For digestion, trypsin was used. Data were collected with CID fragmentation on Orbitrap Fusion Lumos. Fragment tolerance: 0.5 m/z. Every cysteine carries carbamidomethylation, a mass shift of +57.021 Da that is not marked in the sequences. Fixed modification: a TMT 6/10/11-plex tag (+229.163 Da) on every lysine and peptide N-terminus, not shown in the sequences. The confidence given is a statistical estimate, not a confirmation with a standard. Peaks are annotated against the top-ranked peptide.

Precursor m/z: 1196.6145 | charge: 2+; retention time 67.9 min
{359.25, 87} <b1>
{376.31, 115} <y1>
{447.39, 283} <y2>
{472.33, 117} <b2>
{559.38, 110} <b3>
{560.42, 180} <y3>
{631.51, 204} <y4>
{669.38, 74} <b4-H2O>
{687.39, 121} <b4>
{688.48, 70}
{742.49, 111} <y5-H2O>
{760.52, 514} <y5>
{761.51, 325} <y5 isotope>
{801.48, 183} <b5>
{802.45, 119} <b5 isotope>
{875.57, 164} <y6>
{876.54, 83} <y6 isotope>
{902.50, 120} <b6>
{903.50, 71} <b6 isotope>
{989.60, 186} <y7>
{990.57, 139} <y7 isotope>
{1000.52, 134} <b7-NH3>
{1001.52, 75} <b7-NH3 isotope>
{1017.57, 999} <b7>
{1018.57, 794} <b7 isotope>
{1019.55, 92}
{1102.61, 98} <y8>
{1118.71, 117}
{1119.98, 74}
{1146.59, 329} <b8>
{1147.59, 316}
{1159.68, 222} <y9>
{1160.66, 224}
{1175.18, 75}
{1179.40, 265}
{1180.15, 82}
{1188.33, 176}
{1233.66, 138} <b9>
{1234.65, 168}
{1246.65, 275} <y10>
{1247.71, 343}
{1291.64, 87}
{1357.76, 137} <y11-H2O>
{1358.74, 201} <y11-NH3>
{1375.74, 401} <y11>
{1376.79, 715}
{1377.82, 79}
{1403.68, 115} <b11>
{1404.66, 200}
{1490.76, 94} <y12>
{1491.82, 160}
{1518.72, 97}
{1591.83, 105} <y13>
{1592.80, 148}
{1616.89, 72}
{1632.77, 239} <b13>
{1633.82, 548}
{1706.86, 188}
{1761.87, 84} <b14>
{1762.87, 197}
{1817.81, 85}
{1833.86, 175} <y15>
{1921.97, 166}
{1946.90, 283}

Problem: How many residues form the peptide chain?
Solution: 18 residues in total.

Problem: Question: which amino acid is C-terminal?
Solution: K = lysine.

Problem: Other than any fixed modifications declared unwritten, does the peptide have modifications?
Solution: No, none.

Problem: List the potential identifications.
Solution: {"ELSQNTDESGLNDEAIAK": 0.99}

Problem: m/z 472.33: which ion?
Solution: The ion b2 gives the peak at m/z 472.33; it corresponds to the first 2 residues (EL), charge 1+.